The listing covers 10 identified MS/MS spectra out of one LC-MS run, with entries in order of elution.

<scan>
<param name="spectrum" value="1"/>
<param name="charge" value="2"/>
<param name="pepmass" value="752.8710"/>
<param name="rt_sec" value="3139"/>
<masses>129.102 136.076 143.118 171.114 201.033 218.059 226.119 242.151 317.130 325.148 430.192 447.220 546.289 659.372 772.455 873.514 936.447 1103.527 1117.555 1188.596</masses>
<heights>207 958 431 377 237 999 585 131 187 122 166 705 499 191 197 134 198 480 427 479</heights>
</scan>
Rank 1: GC(+57.02)VADETLLVGNEK
How sure: very strong
Stretches of unproven order: G1-C2, A4-E6, G11-K14
Matched peaks: 447.22 is y4+; 546.29 is y5+; 659.37 is y6+; 772.46 is y7+; 873.51 is y8+; 1188.60 is y11+; 218.06 is b2+; 317.13 is b3+; 129.10 is y1-H2O+; 430.19 is y4-NH3+; 143.12 is int VA-CO; 171.11 is int VA

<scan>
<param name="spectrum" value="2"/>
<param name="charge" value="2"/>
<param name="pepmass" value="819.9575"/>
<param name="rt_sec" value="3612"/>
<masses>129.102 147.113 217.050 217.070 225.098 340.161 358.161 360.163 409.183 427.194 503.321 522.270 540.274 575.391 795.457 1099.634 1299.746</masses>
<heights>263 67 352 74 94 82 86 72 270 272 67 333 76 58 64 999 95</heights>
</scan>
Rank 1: TTHSIPESLGIVVGTK
How sure: strong
Protein match: Ribonuclease J (rnj, A0AAX1K353) | Stretches of unproven order: T1-H3, P6-I11, V12-T15
Matched peaks: 147.11 is y1+; 503.32 is y5+; 1099.63 is y11+; 1299.75 is y13+; 340.16 is b3+; 427.19 is b4+; 540.27 is b5+; 129.10 is y1-H2O+; 409.18 is b4-H2O+; 522.27 is b5-H2O+; 225.10 is int HS

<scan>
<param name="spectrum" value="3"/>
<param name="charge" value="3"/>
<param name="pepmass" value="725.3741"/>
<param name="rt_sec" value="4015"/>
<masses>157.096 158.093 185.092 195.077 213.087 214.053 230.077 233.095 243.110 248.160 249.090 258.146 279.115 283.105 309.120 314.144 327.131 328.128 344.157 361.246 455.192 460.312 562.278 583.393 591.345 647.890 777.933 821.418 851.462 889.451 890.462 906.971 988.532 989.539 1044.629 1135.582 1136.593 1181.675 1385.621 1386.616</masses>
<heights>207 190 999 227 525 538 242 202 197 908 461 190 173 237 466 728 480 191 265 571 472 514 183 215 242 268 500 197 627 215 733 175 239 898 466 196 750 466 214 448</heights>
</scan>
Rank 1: ETNQFMEIHDKELVVLTK
How sure: strong
Protein match: Glutamine--fructose-6-phosphate aminotransferase [isomerizing] (glmS, Q8DTY0) | Stretches of unproven order: E1-Q4, M6-E7, D10-V14, T17-K18
Matched peaks: 248.16 is y2+; 361.25 is y3+; 460.31 is y4+; 1044.63 is y9+; 1181.68 is y10+; 591.35 is y10++; 647.89 is y11++; 777.93 is y13++; 851.46 is y14++; 906.97 is y15-NH3++; 213.09 is b2-H2O+; 327.13 is b3-H2O+; 455.19 is b4-H2O+; 344.16 is int TNQ

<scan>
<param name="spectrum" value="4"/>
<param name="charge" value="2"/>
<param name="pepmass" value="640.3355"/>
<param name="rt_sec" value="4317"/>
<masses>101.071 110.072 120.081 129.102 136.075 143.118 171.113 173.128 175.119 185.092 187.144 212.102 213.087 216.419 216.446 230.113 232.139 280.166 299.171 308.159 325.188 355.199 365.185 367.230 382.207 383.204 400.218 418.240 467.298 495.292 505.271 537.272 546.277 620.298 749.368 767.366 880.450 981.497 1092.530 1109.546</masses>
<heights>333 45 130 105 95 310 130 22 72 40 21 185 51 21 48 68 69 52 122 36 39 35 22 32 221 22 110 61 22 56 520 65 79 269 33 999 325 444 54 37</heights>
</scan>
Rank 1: GLQTIFDSSVGR
How sure: very strong
Protein match: Phosphoribosylformylglycinamidine synthase (IGS65_007835, A0AAX1K1G7) | Stretches of unproven order: G1-L2, S9-V10
Matched peaks: 175.12 is y1+; 232.14 is y2+; 418.24 is y4+; 505.27 is y5+; 620.30 is y6+; 767.37 is y7+; 880.45 is y8+; 981.50 is y9+; 1109.55 is y10+; 171.11 is b2+; 299.17 is b3+; 400.22 is b4+; 1092.53 is y10-NH3+; 546.28 is y10-H2O++; 382.21 is b4-H2O+; 495.29 is b5-H2O+; 143.12 is a2+; 212.10 is int QT-H2O; 230.11 is int QT; 101.07 is immonium Q; 120.08 is immonium F

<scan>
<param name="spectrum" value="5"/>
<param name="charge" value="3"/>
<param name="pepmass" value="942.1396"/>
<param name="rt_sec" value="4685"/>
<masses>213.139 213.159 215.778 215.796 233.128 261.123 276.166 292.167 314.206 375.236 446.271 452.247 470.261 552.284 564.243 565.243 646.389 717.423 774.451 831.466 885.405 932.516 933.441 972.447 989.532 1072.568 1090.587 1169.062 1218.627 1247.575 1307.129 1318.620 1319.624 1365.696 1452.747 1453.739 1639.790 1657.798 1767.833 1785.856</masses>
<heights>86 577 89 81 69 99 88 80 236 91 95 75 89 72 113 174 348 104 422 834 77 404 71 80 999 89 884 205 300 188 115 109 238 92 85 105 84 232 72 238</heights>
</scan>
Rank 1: VITSSPYYKEGFSFQTGTGGASLAVTR
How sure: very strong
Protein match: Citrate lyase alpha chain (cilA, Q8DUC1) | Stretches of unproven order: V1-I2, P6-K9, E10-F12, S22-L23, T26-R27
Matched peaks: 276.17 is y2+; 375.24 is y3+; 446.27 is y4+; 646.39 is y6+; 717.42 is y7+; 774.45 is y8+; 831.47 is y9+; 932.52 is y10+; 989.53 is y11+; 1090.59 is y12+; 1218.63 is y13+; 1365.70 is y14+; 1452.75 is y15+; 1785.86 is y18+; 1169.06 is y22++; 213.16 is b2+; 314.21 is b3+; 1072.57 is y12-H2O+; 1639.79 is y17-NH3+; 1767.83 is y18-H2O+; 1247.58 is y24-NH3++; 470.26 is b5-H2O+; 233.13 is int PY-CO; 261.12 is int PY; 292.17 is int YK; 552.28 is int PYYK; 1453.74 is y15+ M+1

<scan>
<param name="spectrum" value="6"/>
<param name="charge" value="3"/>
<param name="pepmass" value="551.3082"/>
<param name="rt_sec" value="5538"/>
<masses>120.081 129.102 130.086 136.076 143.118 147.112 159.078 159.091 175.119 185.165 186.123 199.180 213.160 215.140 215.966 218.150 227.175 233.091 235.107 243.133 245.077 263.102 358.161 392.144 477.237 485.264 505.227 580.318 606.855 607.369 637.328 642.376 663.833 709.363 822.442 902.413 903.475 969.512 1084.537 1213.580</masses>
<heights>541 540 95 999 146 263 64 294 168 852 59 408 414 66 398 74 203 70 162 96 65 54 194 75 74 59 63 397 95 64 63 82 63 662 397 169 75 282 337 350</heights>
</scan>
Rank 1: VLILEDFIEGGKYR
How sure: very strong
Protein match: CapA family protein (IGS65_003910, A0AAX1K4B7) | Stretches of unproven order: V1-L2, G10-Y13
Matched peaks: 175.12 is y1+; 580.32 is y5+; 709.36 is y6+; 822.44 is y7+; 969.51 is y8+; 485.26 is y8++; 1084.54 is y9+; 1213.58 is y10+; 663.83 is y11++; 213.16 is b2+; 185.17 is a2+; 186.12 is int GK; 199.18 is int LI-CO; 215.14 is int LE-CO; 227.18 is int LI; 235.11 is int DF-CO; 243.13 is int LE; 245.08 is int ED; 263.10 is int DF; 358.16 is int LED; 392.14 is int EDF; 505.23 is int LEDF; 120.08 is immonium F; 136.08 is immonium Y

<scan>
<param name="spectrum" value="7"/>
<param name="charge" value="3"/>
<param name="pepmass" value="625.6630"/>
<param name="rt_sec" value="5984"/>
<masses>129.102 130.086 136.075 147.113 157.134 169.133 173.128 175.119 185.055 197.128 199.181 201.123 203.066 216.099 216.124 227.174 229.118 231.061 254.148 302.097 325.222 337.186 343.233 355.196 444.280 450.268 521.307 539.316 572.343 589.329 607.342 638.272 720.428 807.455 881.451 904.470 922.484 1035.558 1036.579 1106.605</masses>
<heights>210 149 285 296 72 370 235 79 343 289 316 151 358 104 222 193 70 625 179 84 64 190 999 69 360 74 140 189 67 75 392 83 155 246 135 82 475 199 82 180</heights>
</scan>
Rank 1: DDAPVGTLAIDSIYTPVK
How sure: very strong
Protein match: DNA-directed RNA polymerase subunit alpha (rpoA, Q8DS36) | Stretches of unproven order: P4-L8, P16-V17
Matched peaks: 147.11 is y1+; 343.23 is y3+; 444.28 is y4+; 607.34 is y5+; 720.43 is y6+; 807.46 is y7+; 922.48 is y8+; 1035.56 is y9+; 1106.61 is y10+; 231.06 is b2+; 302.10 is b3+; 129.10 is y1-H2O+; 130.09 is y1-NH3+; 325.22 is y3-H2O+; 589.33 is y5-H2O+; 904.47 is y8-H2O+; 638.27 is b7-H2O+; 203.07 is a2+; 169.13 is int PV-CO; 173.13 is int SI-CO; 197.13 is int PV; 201.12 is int SI; 229.12 is int ID; 254.15 is int PVG; 355.20 is int PVGT; 539.32 is int PVGTLA; 136.08 is immonium Y

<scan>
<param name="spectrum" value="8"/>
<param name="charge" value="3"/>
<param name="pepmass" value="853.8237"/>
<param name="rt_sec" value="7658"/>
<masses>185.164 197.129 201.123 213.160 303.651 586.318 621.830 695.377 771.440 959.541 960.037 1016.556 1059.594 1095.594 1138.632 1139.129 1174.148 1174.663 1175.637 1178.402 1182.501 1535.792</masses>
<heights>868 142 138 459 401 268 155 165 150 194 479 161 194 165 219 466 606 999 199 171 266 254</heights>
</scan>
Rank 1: LVASASILIRPLPLGMTMFYIPR
How sure: strong
Protein match: Aminoacyltransferase (IGS65_004440, A0AAX1K6G2) | Stretches of unproven order: L1-V2, S4-A5, S6-I7, L8-R10, P11-M18, F19-R23
Matched peaks: 695.38 is y5+; 1535.79 is y13+; 959.54 is y16++; 1059.59 is y18++; 1138.63 is y20++; 1174.15 is y21++; 213.16 is b2+; 185.16 is a2+; 201.12 is int SI; 1139.13 is y20++ M+1

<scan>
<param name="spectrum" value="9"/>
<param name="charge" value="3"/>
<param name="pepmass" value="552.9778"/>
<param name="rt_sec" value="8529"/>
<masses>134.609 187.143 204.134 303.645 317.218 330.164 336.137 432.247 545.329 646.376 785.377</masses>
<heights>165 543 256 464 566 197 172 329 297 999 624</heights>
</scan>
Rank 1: SPVSWLDILTIDLGK
How sure: strong
Protein match: Cell shape-determining protein MreC (mreC, A0AAX1K1D3) | Stretches of unproven order: S1-D7, G14-K15
Matched peaks: 204.13 is y2+; 317.22 is y3+; 432.25 is y4+; 545.33 is y5+; 646.38 is y6+; 785.38 is b7+; 330.16 is int TID

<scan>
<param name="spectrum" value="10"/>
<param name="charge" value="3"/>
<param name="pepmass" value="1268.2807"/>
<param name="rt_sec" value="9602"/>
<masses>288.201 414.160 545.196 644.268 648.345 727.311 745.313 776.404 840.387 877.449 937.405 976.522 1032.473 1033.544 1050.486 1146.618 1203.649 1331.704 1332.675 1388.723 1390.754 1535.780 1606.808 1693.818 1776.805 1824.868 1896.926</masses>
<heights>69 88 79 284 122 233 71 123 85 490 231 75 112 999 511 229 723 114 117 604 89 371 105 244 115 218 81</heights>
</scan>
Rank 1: FGMGSEASGLLPSDNMVTIAMSAFGQGIGVTQTQMLR
How sure: strong
Protein match: Penicillin-binding protein PBP2X (pbp2x, A0AAX1K0V7) | Stretches of unproven order: F1-L10, P12-S22, T33-M35, L36-R37
Matched peaks: 288.20 is y2+; 648.35 is y5+; 776.40 is y6+; 877.45 is y7+; 976.52 is y8+; 1033.54 is y9+; 1146.62 is y10+; 1203.65 is y11+; 1331.70 is y12+; 1388.72 is y13+; 1535.78 is y14+; 1606.81 is y15+; 937.41 is b10+; 1050.49 is b11+; 1032.47 is b11-H2O+; 1776.81 is b18-H2O+; 414.16 is int PSDN; 545.20 is int PSDNM; 644.27 is int PSDNMV

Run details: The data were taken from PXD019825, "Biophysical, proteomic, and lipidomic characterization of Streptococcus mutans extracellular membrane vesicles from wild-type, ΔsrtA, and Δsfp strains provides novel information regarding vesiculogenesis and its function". The material is from Streptococcus mutans serotype C. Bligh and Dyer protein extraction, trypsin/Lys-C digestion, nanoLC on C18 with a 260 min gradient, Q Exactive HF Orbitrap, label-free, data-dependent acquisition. The protease here was trypsin. Instrument used: Q Exactive HF.